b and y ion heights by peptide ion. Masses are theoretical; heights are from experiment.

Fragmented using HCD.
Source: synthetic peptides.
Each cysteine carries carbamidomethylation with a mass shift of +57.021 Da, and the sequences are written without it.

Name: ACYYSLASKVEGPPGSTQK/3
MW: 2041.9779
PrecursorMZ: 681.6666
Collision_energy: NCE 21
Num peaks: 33
232.075 56 b2
357.693 12 y7++
386.203 7 y8++
395.138 17 b3
450.725 1 y9++
500.259 1 y10++
522.745 6 b9++
558.202 5 b4
564.306 3 y11++
572.279 7 b10++
607.822 10 y12++
617.325 7 y6
636.800 9 b11++
643.341 21 y13++
645.234 2 b5
665.311 7 b12++
699.883 14 y14++
713.837 1 b13++
714.378 10 y7
743.399 38 y15++
758.318 3 b6
771.400 17 y8
824.931 51 y16++
829.355 2 b7
900.442 10 y9
906.462 100 y17++
916.387 2 b8
986.478 1 y18++
999.511 2 y10
1044.482 2 b9
1143.550 2 b10
1272.593 2 b11
1329.614 2 b12

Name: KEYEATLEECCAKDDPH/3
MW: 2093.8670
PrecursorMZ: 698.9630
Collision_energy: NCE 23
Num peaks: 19
156.077 10 y1
253.130 66 y2
421.208 1 b3
501.692 1 y8++
550.251 1 b4
621.288 1 b5
687.277 1 y11++
722.336 1 b6
737.800 1 y12++
773.319 2 y13++
835.420 2 b7
837.840 2 y14++
842.346 1 y7
864.366 1 b14++
919.372 5 y15++
921.880 100 b15++
964.462 2 b8
970.406 1 b16++
983.893 6 y16++

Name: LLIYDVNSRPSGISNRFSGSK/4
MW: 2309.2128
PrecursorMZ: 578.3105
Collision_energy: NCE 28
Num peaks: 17
147.113 1 y1
227.175 33 b2
340.259 3 b3
531.941 2 y15+++
564.964 10 y16+++
603.306 21 y17+++
618.820 3 y12++
657.661 90 y18+++
695.355 100 y19+++
696.871 2 y13++
733.050 10 y20+++
740.387 7 y14++
797.408 12 y15++
846.942 12 y16++
882.443 1 y8
904.456 34 y17++
985.988 23 y18++

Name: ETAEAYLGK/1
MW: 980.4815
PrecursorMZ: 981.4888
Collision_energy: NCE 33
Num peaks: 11
147.113 17 y1
204.134 84 y2
231.098 17 b2
302.135 38 b3
317.218 100 y3
431.177 36 b4
480.282 91 y4
502.214 82 b5
551.319 56 y5
665.278 41 b6
680.361 25 y6

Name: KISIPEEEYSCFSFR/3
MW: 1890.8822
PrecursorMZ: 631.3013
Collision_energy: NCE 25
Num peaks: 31
175.119 16 y1
242.186 5 b2
270.181 2 b5++
278.648 5 y4++
322.187 14 y2
329.218 3 b3
334.703 4 b6++
358.663 16 y5++
399.224 8 b7++
402.179 21 y6++
409.219 38 y3
442.302 68 b4
463.745 10 b8++
483.711 26 y7++
539.355 3 b5
545.277 6 b9++
548.232 4 y8++
556.288 65 y4
588.793 7 b10++
612.753 2 y9++
668.398 23 b6
716.318 58 y5
725.801 52 y11++
797.440 27 b7
803.350 100 y6
926.483 55 b8
966.414 34 y7
1089.546 10 b9
1095.456 8 y8
1176.578 6 b10
1224.499 3 y9

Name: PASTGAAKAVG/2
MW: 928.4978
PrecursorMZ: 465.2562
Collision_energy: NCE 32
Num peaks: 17
169.097 100 b2
175.108 21 y2
256.129 35 b3
357.177 10 b4
374.240 23 y4
378.206 33 b9++
414.198 6 b5
427.740 11 b10++
445.277 10 y5
485.235 9 b6
556.273 18 b7
573.336 31 y7
674.383 14 y8
684.367 19 b8
755.405 19 b9
761.415 37 y9
832.452 27 y10

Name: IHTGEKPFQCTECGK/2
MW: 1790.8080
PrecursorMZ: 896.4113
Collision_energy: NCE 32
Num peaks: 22
147.113 4 y1
204.134 15 y2
251.150 100 b2
352.198 24 b3
364.165 37 y3
409.219 3 b4
493.208 8 y4
538.262 14 b5
594.255 11 y5
666.357 16 b6
754.286 21 y6
771.340 28 y13++
839.869 38 y14++
882.344 6 y7
910.478 4 b8
1029.413 4 y8
1126.466 92 y9
1198.567 5 b10
1254.561 22 y10
1428.658 5 b12
1440.625 28 y12
1541.672 46 y13

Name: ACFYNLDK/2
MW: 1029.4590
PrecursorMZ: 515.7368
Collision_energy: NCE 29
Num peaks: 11
147.113 8 y1
232.075 45 b2
262.140 14 y2
375.224 12 y3
379.143 4 b3
400.203 1 y6++
480.218 19 y7++
489.267 19 y4
652.330 43 y5
799.398 100 y6
959.429 7 y7